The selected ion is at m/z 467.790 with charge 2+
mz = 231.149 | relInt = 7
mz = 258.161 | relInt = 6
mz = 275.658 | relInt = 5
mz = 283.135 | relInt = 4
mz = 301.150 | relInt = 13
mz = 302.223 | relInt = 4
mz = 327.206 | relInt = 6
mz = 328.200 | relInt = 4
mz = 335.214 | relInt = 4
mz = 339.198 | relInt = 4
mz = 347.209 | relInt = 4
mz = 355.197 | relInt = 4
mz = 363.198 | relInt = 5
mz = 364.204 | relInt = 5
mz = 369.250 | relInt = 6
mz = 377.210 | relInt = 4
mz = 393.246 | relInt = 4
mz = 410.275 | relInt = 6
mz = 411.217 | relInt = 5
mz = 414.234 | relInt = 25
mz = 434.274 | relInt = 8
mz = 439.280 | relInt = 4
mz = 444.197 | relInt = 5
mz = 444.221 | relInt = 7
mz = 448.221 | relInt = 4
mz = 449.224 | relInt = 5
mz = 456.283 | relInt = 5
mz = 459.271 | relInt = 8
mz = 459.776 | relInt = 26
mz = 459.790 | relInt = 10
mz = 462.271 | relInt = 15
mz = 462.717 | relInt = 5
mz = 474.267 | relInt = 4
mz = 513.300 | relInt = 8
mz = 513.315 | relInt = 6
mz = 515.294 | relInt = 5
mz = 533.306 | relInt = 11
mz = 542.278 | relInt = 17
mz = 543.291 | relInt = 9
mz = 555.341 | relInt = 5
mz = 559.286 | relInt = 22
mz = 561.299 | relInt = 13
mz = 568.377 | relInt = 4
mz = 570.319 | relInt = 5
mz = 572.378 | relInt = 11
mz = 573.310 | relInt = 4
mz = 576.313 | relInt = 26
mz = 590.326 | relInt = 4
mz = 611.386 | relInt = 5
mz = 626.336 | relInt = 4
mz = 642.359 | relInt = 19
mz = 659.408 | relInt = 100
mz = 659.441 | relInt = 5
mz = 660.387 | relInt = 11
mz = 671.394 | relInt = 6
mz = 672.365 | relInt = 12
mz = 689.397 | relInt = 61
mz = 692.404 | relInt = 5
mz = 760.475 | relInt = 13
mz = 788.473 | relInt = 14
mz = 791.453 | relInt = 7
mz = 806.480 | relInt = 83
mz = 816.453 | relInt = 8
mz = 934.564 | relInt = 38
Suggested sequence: KFSVNLVK
Probability: 99%
Formula: C44H75N11O11
Monoisotopic mass: 933.5648 Da
Share of listed intensity explained: 58%
Protein match: Large ribosomal subunit protein bL28 (rpmB, A5F9Z1)
Species: Flavobacterium johnsoniae
Assignments:
258.161 b2-H2O
301.150 SVN internal
335.214 a3
363.198 b3
414.234 SVNL internal
434.274 a4
448.221 FSVN internal
456.283 y4-NH3
459.271 precursor-NH3++
462.271 b4
555.341 y5-NH3
559.286 b5-NH3
572.378 y5
576.313 b5
659.408 y6
671.394 b6-H2O
672.365 b6-NH3
689.397 b6
760.475 a7
788.473 b7
806.480 y7

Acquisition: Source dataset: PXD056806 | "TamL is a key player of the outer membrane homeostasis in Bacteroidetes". Sampled organism(s): Flavobacterium johnsoniae. Proteolysis: trypsin. The experiment used timsTOF Pro as its mass spectrometer.